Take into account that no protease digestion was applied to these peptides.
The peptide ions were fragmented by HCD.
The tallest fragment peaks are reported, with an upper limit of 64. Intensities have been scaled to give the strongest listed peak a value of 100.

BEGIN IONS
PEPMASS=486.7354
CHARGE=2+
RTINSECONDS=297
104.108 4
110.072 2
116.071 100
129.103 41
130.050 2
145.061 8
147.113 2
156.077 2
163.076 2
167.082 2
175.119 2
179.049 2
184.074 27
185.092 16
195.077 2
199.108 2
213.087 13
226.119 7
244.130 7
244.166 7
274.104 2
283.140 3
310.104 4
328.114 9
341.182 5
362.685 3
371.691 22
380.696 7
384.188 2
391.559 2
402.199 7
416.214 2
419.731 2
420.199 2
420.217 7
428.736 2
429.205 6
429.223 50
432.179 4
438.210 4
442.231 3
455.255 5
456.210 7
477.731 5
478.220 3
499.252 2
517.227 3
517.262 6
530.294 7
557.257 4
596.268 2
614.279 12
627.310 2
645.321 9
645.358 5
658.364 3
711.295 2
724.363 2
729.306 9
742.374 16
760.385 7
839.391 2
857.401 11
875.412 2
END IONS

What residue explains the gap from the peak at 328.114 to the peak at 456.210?
The spacing comes out at 128.096. That corresponds to lysine (K), residue mass 128.095.

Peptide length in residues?
The peptide has 9 residues.

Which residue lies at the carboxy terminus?
Proline [P].

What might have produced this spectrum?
{"DPDKTGDKP": 0.99}

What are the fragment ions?
116.071 y1 | 185.092 a2 | 195.077 b2-H2O | 213.087 b2 | 244.130 int DK | 244.166 y2 | 274.104 int TGD | 310.104 b3-H2O | 328.114 b3 | 341.182 y3-H2O | 371.691 y7-H2O^2+ | 380.696 y7^2+ | 402.199 int DKTG | 416.214 y4 | 420.199 b8-H2O^2+ | 420.217 y8-H2O^2+ | 429.205 b8^2+ | 429.223 y8^2+ | 442.231 int PDKT | 456.210 b4 | 477.731 prec-H2O^2+ | 478.220 prec-NH3^2+ | 499.252 y5-H2O | 517.262 y5 | 557.257 b5 | 596.268 b6-H2O | 614.279 b6 | 645.358 y6 | 711.295 b7-H2O | 729.306 b7 | 742.374 y7-H2O | 760.385 y7 | 839.391 b8-H2O | 857.401 b8